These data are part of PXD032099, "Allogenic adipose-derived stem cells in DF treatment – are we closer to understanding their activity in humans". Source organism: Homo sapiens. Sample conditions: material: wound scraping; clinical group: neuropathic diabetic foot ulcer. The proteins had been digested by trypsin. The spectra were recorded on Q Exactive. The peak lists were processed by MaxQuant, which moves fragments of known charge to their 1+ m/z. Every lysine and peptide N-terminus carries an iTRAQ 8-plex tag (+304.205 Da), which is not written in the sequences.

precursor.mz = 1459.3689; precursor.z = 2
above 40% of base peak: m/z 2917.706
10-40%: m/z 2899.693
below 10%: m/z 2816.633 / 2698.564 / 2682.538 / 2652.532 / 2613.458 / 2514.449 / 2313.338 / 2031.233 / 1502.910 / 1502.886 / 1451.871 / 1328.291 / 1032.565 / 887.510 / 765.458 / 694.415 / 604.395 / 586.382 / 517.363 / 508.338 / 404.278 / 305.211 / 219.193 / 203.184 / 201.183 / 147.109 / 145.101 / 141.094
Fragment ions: no ion series assigned
Assignment: no confident match
Measured neutral mass: 2916.723 Da